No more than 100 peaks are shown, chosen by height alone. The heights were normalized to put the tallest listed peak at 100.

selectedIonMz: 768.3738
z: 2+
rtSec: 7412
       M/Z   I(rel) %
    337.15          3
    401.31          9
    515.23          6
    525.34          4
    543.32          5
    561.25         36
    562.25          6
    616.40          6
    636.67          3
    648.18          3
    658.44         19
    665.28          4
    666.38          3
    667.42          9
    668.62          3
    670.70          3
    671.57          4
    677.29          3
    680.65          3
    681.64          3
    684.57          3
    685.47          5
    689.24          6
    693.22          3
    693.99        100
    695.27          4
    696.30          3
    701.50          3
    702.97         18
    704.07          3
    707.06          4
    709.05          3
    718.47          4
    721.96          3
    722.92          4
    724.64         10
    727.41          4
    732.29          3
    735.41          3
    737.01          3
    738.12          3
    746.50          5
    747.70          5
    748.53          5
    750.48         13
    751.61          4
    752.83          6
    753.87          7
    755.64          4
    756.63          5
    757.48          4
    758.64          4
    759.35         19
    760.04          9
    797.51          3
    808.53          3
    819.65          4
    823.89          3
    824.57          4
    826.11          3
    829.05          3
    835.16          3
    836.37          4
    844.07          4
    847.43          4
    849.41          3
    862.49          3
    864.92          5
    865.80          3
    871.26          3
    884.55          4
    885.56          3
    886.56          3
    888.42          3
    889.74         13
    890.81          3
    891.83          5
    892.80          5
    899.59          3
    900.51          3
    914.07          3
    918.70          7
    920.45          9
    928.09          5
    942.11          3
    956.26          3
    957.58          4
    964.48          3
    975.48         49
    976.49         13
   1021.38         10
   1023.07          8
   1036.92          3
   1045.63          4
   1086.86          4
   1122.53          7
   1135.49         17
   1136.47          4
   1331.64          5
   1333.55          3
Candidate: PGSTAFPDFTNPTAL (high)
Mods: none
Elemental formula: C70H102N16O23
Theoretical neutral mass: 1534.7304 Da
Mass error: +1.7 ppm
Explained intensity: 32%
Backbone bonds with an ion: 7 of 14
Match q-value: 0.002
Protein: Lysosomal alpha-glucosidase (GAA, P10253)
Position in protein: 482-496
Measured neutral mass: 1534.733 Da
Annotated peaks:
  401.31 y4
  515.23 y5
  543.32 b6-H2O
  561.25 b6
  562.25 b6 isotope
  616.40 y6
  658.44 b7
  759.35 p-H2O++
  920.45 b9
  975.48 y9
  976.49 y9 isotope
  1021.38 b10
  1122.53 y10
  1135.49 b11
  1136.47 b11 isotope
  1333.55 b13

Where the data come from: The origin of the sample is Homo sapiens. Protease: chymotrypsin. Peptide fragmentation: CID. MS2 resolution: low (0.5 m/z tolerance).